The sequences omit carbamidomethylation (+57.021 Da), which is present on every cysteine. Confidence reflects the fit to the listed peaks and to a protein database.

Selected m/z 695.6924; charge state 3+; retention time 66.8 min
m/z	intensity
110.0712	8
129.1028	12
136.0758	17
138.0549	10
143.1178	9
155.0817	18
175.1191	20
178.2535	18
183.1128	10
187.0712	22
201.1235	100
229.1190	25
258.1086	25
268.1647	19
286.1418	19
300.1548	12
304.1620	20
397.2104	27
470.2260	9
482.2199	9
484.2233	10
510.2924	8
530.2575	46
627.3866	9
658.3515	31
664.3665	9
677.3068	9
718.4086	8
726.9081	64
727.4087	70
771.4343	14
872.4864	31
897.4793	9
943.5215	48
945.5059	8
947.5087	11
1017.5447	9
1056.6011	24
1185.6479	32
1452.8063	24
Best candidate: DLGEAM[Oxidation]PGIEIATIKPEER
Assignment confidence: 50%
Could also be: DLGEAM[Oxidation]PGLEIATIKPEER - 50%
Mass alone cannot separate the I and L versions.
Neutral mass: 2084.055 Da
Peak annotations (best match):
175.1191,y1
304.1620,y2
530.2575,y4
658.3515,y5
771.4343,y6
872.4864,y7
943.5215,y8
1056.6011,y9
1185.6479,y10
1452.8063,y13
726.9081,y13^2
229.1190,b2
286.1418,b3
201.1235,a2
155.0817,int. PG
187.0712,int. GE
258.1086,int. GEA
268.1647,int. PGI
300.1548,int. LGE
397.2104,int. PGIE
510.2924,int. PGIEI
727.4087,y13^2 M+1

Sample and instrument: Sample: Moorella thermoacetica ATCC 39073. Sample details: strain: ATCC 39073. The peptides come from proteins digested with trypsin. Instrument: Orbitrap Fusion Lumos; fragmentation: HCD.